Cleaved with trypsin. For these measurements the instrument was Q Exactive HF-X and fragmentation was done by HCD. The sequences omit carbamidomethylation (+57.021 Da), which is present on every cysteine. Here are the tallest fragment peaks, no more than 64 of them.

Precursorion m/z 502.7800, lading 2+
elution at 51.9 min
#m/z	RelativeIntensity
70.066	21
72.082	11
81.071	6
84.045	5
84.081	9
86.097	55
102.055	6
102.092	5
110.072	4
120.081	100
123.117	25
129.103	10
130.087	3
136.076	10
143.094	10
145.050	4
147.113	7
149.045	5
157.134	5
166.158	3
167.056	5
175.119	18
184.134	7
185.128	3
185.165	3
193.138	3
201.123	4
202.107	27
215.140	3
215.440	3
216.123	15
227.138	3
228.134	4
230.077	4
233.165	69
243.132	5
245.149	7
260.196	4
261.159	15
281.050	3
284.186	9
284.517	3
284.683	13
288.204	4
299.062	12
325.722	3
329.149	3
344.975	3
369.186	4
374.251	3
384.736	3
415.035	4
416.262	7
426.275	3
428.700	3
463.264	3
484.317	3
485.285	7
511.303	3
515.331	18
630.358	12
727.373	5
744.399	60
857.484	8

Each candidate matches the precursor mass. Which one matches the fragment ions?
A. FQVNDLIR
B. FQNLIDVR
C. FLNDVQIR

C, that is, FLNDVQIR. Matched fragment ions of the b and y series: 4 for A, 2 for B and 8 for C.

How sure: very strong
Fragment matches: 120.081: imm F; 233.165: a2; 744.399: y6; 86.097: imm L/I; 515.331: y4; 175.119: y1; 261.159: b2; 630.358: y5; 72.082: imm V; 857.484: y7; 416.262: y3; 727.373: y6-NH3; 84.045: imm Q-NH3; 288.204: y2; 230.077: int. ND; 228.134: int. LN